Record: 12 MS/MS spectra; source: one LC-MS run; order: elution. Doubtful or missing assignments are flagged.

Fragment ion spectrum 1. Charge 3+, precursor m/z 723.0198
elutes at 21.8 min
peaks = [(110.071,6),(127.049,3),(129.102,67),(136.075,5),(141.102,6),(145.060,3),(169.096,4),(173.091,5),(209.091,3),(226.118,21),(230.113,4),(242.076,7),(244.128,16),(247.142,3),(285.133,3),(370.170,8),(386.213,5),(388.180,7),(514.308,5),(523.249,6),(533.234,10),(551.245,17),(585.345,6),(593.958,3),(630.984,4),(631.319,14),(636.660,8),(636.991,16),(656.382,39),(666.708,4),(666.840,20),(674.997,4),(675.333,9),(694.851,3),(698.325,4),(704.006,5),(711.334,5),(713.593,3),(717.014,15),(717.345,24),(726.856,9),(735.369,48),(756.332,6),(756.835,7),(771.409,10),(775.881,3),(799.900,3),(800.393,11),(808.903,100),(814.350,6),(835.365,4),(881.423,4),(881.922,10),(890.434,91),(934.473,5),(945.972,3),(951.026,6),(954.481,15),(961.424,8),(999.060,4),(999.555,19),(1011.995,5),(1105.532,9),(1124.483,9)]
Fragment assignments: 808.903: y15 2+ | 890.434: y16 2+ | 735.369: y14 2+ | 656.382: y7 | 717.345: precursor-NH3 3+ | 666.840: y13 2+ | 551.245: b5 | 636.991: y17 3+ M+1 | 244.128: internal DK | 717.014: precursor-H2O 3+ | 954.481: y17 2+ | 631.319: y12 2+ | 800.393: y15-NH3 2+ | 533.234: b5-H2O | 881.922: y16-NH3 2+ | 771.409: y8 | 1105.532: y11 | 726.856: y14-NH3 2+ | 675.333: y18 3+ M+1 | 636.660: y17 3+ | 370.170: b4-H2O | 756.835: b13 2+ M+1 | 242.076: b3-H2O | 388.180: b4 | 585.345: y6 | 756.332: b13 2+ | 110.071: immonium H | 523.249: b9-NH3 2+ | 1011.995: y18 2+ | 386.213: y4 | 934.473: y9 | 173.091: y2 | 514.308: y5 | 704.006: y19 3+ | 136.075: immonium Y | 835.365: b7 | 674.997: y18 3+ | 881.423: y16-H2O 2+ | 230.113: y3 | 945.972: y17-NH3 2+ | 285.133: internal FH | 127.049: b2-H2O | 145.060: b2 | 799.900: y15-H2O 2+
Interpretation: GSDKYFHARGNYDAAKRGPG (confidence 0.99)
Chemical formula: C94H139N31O29
Monoisotopic mass: 2166.0355 Da
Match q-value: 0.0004
Precursor neutral mass: 2166.038 Da

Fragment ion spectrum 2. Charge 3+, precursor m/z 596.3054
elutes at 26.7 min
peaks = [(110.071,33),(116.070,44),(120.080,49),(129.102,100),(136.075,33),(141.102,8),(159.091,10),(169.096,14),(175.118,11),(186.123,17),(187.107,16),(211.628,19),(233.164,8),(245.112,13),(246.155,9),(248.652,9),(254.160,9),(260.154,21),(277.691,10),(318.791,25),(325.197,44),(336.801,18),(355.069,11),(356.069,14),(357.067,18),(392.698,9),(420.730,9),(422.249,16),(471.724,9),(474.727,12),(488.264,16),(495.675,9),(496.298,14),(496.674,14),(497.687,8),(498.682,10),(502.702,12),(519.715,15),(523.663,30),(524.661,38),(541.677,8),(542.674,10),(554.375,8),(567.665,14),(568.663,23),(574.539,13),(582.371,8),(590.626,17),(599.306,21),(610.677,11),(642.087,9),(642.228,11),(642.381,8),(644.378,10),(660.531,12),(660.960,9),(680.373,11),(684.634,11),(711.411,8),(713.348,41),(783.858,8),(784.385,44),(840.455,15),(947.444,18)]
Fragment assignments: 784.385: y7 | 713.348: y6 | 136.075: immonium Y | 110.071: immonium H | 599.306: y5 | 947.444: y8 | 590.626: precursor-NH3 3+ | 840.455: b7 | 496.298: y4 | 175.118: y1 | 246.155: y2 | 248.652: y4 2+ | 420.730: b7 2+ | 392.698: y7 2+ | 554.375: a5 | 711.411: b6 | 582.371: b5
Interpretation: TRKPVEEYANCHLAR (confidence 0.99)
Chemical formula: C76H123N25O23S
Monoisotopic mass: 1785.8944 Da
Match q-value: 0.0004
Precursor neutral mass: 1785.894 Da

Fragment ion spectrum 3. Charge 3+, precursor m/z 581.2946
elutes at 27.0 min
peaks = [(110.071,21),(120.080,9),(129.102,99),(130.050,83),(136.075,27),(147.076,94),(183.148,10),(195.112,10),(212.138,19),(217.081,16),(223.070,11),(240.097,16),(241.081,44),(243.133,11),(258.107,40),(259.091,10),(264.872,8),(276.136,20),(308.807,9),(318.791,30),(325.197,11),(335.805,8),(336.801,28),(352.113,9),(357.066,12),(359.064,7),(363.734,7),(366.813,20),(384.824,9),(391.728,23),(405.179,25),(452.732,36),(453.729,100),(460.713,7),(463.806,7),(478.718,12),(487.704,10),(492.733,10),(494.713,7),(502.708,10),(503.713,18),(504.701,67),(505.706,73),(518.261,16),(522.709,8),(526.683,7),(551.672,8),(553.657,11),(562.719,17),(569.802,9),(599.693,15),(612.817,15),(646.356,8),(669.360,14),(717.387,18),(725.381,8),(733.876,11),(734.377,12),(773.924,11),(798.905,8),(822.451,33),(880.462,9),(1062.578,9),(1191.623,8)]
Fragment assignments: 147.076: y1 | 130.050: y1-NH3 | 258.107: y2-H2O | 136.075: immonium Y | 405.179: b3 | 276.136: b2 | 212.138: b2-CH4SO | 717.387: b6 | 518.261: b4 | 612.817: b10 2+ | 669.360: b11 2+ | 734.377: b12 2+ M+1 | 733.876: b12 2+ | 259.091: y2-NH3 | 880.462: b7 | 646.356: b5
Interpretation: M(ox)KELKAYKSELEEQ (confidence 0.99)
Chemical formula: C75H124N18O27S
Monoisotopic mass: 1740.8604 Da
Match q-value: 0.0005
Precursor neutral mass: 1740.862 Da

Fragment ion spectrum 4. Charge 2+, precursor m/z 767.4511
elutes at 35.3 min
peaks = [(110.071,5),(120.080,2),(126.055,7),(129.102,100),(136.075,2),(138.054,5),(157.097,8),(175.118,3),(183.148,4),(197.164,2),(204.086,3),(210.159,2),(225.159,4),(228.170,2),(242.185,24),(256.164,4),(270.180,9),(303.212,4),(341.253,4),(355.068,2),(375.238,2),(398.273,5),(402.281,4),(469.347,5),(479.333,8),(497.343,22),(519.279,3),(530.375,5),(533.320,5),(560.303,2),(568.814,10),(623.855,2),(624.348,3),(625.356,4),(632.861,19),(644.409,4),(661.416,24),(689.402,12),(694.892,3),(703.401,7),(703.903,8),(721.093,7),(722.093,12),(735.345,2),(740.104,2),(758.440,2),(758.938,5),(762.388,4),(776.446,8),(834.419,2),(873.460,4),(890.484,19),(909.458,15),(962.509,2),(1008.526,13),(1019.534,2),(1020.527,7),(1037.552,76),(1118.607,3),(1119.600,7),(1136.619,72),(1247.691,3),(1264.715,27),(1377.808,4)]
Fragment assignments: 129.102: a2 | 1037.552: y8 | 1136.619: y9 | 1264.715: y10 | 242.185: a3 | 661.416: y5 | 497.343: b5 | 632.861: y10 2+ | 890.484: y7 | 689.402: y11 2+ | 568.814: y9 2+ | 270.180: b3 | 479.333: b5-H2O | 157.097: b2 | 776.446: y6 | 1020.527: y8-NH3 | 1119.600: y9-NH3 | 398.273: b4 | 758.938: precursor-NH3 2+ | 530.375: y4 | 469.347: a5 | 402.281: y3 | 1377.808: y11 | 303.212: y2 | 644.409: b6 | 873.460: y7-NH3 | 341.253: internal VIK | 519.279: y8 2+ | 624.348: y10-NH3 2+ | 1247.691: y10-NH3 | 1118.607: y9-H2O | 228.170: internal KV | 623.855: y10-H2O 2+ | 1019.534: y8-H2O | 758.440: precursor-H2O 2+ | 120.080: immonium F | 375.238: internal KVF | 560.303: y9-NH3 2+
Interpretation: GVIKVFNDMKVRK (confidence 0.99)
Chemical formula: C69H120N20O17S
Monoisotopic mass: 1532.8861 Da
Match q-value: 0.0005
Precursor neutral mass: 1532.888 Da

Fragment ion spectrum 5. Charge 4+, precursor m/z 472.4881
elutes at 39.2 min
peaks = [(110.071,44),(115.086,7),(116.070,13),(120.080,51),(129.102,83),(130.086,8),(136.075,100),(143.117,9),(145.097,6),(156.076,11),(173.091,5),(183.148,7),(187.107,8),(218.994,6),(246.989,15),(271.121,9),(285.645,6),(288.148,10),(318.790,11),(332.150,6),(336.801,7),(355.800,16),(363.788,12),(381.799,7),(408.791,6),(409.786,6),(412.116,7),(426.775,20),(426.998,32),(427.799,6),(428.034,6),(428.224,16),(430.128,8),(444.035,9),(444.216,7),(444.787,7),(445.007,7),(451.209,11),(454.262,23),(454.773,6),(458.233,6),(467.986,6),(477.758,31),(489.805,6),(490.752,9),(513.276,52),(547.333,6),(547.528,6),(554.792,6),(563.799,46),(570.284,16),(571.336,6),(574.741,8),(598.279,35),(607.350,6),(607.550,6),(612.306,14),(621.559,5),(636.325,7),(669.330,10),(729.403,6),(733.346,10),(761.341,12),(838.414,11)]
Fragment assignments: 136.075: immonium Y | 120.080: immonium F | 598.279: b4 | 477.758: y9 2+ | 428.224: y8 2+ | 570.284: a4 | 612.306: y6 | 116.070: y1 | 451.209: b3 | 838.414: y8-NH3 | 288.148: b2 | 271.121: b2-NH3 | 636.325: y12-H2O 2+ | 458.233: y4 | 467.986: precursor-H2O 4+
Interpretation: MRYFFTSVSRPGRGEP (confidence 0.98)
Chemical formula: C84H127N25O23S
Monoisotopic mass: 1885.9257 Da
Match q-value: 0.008
Precursor neutral mass: 1885.923 Da

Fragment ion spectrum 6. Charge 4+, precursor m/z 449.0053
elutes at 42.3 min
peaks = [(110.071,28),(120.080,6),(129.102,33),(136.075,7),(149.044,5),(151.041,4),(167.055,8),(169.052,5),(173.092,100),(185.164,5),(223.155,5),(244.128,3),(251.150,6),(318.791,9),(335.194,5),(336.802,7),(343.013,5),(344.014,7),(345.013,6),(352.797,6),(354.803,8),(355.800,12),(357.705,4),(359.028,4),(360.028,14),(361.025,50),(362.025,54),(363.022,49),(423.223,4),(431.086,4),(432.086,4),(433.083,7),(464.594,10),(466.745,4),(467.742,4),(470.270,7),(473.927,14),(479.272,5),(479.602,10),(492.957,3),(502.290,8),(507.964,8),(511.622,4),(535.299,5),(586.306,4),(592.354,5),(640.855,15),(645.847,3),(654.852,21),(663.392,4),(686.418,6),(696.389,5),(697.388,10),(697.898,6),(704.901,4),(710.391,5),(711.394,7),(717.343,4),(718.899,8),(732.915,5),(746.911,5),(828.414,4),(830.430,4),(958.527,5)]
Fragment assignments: 173.092: y2 | 110.071: immonium H | 479.602: b12 3+ | 718.899: b12 2+ | 710.391: b12-NH3 2+ | 479.272: internal KNVH | 696.389: b6-H2O | 535.299: b9-NH3 2+ | 958.527: b8 | 423.223: b7 2+ | 828.414: b7-NH3 | 357.705: b6 2+ | 244.128: y3
Interpretation: KSGRWVMLKNVHLAPG (confidence 0.90)
Chemical formula: C81H133N25O19S
Monoisotopic mass: 1791.9930 Da
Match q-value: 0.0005
Precursor neutral mass: 1791.992 Da

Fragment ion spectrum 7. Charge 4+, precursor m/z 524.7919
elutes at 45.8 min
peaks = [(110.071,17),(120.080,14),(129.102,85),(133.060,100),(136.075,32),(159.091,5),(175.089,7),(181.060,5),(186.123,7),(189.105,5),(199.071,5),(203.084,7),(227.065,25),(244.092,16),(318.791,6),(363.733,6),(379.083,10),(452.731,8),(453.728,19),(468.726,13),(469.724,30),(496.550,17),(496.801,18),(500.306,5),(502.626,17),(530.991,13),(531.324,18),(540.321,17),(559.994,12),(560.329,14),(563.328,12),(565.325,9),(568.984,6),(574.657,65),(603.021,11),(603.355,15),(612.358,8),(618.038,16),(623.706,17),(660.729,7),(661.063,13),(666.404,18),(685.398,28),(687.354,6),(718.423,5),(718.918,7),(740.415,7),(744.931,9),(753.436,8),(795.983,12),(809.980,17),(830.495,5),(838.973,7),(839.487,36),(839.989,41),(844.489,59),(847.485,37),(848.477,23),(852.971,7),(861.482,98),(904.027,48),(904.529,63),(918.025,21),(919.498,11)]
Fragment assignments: 133.060: y1 | 861.482: b15 2+ | 574.657: b15 3+ | 136.075: immonium Y | 918.025: b16 2+ | 502.626: b13 3+ | 809.980: b14 2+ | 540.321: b14 3+ | 244.092: y2-H2O | 120.080: immonium F | 753.436: b13 2+ | 612.358: b16 3+ | 186.123: b4 2+ | 852.971: b15-NH3 2+
Interpretation: GGKKLRVFVYRNSLCIEN (confidence 0.90)
Chemical formula: C93H154N28O25S
Monoisotopic mass: 2095.1361 Da
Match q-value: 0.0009
Precursor neutral mass: 2095.138 Da

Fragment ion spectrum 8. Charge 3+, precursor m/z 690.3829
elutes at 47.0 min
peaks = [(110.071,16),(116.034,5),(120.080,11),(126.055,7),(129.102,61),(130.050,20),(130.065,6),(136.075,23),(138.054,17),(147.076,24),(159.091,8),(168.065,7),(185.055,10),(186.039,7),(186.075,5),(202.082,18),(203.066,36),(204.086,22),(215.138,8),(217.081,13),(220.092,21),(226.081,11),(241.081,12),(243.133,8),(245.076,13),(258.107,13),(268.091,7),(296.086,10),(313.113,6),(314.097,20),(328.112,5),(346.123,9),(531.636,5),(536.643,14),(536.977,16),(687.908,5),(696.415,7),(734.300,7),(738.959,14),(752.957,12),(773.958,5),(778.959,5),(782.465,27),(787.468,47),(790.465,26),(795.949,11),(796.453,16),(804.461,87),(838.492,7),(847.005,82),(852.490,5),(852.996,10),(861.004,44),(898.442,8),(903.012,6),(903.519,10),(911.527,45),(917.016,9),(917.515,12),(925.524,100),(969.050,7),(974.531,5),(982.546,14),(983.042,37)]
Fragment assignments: 925.524: b15 2+ | 804.461: b13 2+ | 129.102: b2 2+ | 861.004: b14 2+ | 203.066: y2-NH3 | 136.075: immonium Y | 220.092: y2 | 202.082: y2-H2O | 796.453: b13-NH3 2+ M+1 | 982.546: b16 2+ | 752.957: b12 2+ | 917.515: b15-NH3 2+ M+1 | 795.949: b13-NH3 2+ | 120.080: immonium F | 852.996: b14-NH3 2+ M+1 | 917.016: b15-NH3 2+ | 696.415: b11 2+ | 852.490: b14-NH3 2+ | 687.908: b11-NH3 2+
Interpretation: KKLRVFVYRNSLCIENS (confidence 0.90)
Chemical formula: C92H153N27O25S
Monoisotopic mass: 2068.1252 Da
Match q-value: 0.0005
Precursor neutral mass: 2068.127 Da

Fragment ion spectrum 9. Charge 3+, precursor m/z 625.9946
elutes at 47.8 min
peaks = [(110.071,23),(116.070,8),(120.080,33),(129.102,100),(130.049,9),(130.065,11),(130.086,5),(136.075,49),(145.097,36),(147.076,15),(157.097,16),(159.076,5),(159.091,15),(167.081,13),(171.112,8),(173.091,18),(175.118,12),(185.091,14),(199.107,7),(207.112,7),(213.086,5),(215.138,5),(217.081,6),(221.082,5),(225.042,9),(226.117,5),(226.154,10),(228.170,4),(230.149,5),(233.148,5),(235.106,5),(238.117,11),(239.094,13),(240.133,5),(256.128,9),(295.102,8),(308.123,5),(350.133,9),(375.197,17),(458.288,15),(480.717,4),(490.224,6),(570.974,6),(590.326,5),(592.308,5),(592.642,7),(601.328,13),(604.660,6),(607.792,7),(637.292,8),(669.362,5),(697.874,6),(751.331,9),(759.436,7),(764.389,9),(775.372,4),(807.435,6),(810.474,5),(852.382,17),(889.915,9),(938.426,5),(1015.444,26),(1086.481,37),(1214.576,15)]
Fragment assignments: 147.076: y1 | 130.049: y1-NH3 | 171.112: a2 | 759.436: y6 | 592.642: y16 3+ M+1 | 199.107: b2 | 604.660: precursor-CH4SO 3+ | 592.308: y16 3+
Interpretation: TPDAMKAAM(ox)ALEKKLNQ (confidence 0.35); else TPDAM(ox)KAAMALEKKLNQ (confidence 0.20)
Precursor neutral mass: 1874.962 Da

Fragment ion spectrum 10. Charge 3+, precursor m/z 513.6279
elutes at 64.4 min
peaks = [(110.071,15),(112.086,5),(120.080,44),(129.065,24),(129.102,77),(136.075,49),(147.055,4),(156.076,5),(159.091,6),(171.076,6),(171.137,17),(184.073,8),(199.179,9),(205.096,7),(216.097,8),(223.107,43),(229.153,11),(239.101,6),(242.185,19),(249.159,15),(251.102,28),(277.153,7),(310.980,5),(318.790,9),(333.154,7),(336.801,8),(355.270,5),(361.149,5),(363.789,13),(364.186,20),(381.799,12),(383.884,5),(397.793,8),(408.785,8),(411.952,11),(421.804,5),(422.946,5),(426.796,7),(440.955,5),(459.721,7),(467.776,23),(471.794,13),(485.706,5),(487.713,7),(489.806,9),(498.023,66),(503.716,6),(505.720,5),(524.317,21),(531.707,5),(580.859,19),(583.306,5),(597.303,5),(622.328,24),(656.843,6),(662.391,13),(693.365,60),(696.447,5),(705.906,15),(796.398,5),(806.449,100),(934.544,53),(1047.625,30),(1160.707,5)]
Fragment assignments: 806.449: y7 | 693.365: y6 | 934.544: y8 | 136.075: immonium Y | 223.107: internal SY-CO | 1047.625: y9 | 251.102: internal SY | 129.065: b2 | 622.328: y5 | 467.776: y8 2+ | 524.317: y9 2+ | 364.186: internal SYI | 580.859: y10 2+ | 242.185: internal LK | 705.906: y12 2+ | 249.159: internal YI-CO | 662.391: y11 2+ | 216.097: b3 | 277.153: internal YI | 239.101: y2 | 355.270: internal ILK | 1160.707: y10 | 361.149: b4-H2O | 112.086: immonium R-NH3
Interpretation: GASYILKLANRLYG (confidence 0.99)
Chemical formula: C71H115N19O19
Monoisotopic mass: 1537.8617 Da
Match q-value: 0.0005
Precursor neutral mass: 1537.862 Da

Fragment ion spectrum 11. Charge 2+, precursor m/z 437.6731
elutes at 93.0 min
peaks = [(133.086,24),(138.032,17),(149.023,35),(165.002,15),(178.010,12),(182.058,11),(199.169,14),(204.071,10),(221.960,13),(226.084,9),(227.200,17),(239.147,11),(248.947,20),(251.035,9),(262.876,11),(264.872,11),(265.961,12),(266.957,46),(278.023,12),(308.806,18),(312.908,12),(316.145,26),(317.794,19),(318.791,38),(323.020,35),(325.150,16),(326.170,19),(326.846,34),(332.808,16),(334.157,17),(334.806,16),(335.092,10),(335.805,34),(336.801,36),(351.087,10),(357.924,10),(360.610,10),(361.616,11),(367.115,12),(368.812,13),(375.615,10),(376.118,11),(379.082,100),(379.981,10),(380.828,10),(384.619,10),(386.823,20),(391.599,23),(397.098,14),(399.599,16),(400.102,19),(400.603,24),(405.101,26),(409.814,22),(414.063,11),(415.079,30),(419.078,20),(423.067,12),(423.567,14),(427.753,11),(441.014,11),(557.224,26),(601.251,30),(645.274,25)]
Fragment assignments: -
Interpretation: no confident match
Precursor neutral mass: 873.332 Da

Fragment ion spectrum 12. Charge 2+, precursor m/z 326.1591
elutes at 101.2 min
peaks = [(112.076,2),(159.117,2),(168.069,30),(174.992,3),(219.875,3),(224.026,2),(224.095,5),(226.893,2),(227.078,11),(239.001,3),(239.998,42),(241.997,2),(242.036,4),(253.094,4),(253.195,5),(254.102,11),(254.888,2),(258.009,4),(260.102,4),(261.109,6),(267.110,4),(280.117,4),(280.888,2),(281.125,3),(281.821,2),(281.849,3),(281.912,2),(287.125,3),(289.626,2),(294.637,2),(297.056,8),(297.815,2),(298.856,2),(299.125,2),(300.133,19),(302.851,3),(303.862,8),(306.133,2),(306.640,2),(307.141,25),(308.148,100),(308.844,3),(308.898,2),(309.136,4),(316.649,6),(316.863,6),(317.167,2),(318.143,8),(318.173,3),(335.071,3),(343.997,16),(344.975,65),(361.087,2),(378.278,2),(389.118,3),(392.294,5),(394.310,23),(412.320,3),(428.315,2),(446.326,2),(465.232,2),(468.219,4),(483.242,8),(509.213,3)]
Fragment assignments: -
Interpretation: not identified
Precursor neutral mass: 650.304 Da

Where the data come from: Source species: Homo sapiens. Proteolytic digestion was not part of the sample preparation. MS/MS on LTQ Orbitrap, fragmentation by HCD.